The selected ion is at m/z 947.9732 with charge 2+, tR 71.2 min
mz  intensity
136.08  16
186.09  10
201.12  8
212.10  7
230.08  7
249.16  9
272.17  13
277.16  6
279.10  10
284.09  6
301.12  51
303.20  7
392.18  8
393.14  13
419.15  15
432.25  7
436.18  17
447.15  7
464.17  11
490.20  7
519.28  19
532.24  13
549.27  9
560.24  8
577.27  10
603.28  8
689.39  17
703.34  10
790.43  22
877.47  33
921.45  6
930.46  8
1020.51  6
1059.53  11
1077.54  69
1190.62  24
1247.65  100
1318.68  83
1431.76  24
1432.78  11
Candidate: ANDYLAGLEASTGLSEGVK (confident)
Modified residues: none | Formula: C81H131N21O31 | Monoisotopic mass: 1893.9320 Da | Matched intensity: 81% | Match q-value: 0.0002 | Protein: Putative lipoprotein (PBR_0910, D8DVB0)
Annotation: 303.20: y3, 432.25: y4, 519.28: y5, 689.39: y7, 790.43: y8, 877.47: y9, 1077.54: y11, 1190.62: y12, 1247.65: y13, 1318.68: y14, 1431.76: y15, 186.09: b2, 301.12: b3, 464.17: b4, 577.27: b5, 1059.53: y11-18, 284.09: b3-17, 447.15: b4-17, 560.24: b5-17, 549.27: a5, 201.12: int. LS, 230.08: int. ND, 249.16: int. YL-28, 277.16: int. YL, 279.10: int. DY, 392.18: int. DYL, 136.08: imm(Y)

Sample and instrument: Species sampled: Segatella baroniae B14. Experimental condition: strain: B14; material: cells; medium: M2-B. Proteins were subjected to digestion with trypsin. MS/MS on Q Exactive HF, fragmentation by HCD.